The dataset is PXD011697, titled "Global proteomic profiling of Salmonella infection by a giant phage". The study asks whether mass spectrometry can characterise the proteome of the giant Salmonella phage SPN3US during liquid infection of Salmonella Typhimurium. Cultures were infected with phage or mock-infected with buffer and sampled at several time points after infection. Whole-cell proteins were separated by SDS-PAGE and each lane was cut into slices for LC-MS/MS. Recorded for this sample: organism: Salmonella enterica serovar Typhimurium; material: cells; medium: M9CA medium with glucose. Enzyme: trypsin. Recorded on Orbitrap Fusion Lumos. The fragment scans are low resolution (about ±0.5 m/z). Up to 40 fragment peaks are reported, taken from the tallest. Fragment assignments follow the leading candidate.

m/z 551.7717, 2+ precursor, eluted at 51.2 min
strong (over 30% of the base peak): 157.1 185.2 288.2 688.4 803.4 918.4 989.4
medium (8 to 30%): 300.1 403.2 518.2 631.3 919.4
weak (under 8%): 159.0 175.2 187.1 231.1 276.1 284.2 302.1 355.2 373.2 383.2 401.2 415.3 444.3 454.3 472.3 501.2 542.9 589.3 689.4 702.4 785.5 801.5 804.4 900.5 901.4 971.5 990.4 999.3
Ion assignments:
175.2	y1 +R
288.2	y2 +L
403.2	y3 +D
518.2	y4 +D
631.3	y5 +L
688.4	y6 +G
803.4	y7 +D
918.4	y8 +D
989.4	y9 +A
185.2	b2 +LA
300.1	b3 +D
415.3	b4 +D
472.3	b5 +G
501.2	y4-17
785.5	y7-18
971.5	y9-18
454.3	b5-18
157.1	a2
444.3	a5
542.9	precursor-18^2
689.4	y6 13C
804.4	y7 13C
919.4	y8 13C
990.4	y9 13C
Candidates: {"LADDGLDDLR": "firm, 99%"}
Modifications: none
Precursor error: -1.2 ppm
Matched intensity: 90%
Backbone bonds with an ion: 9 of 9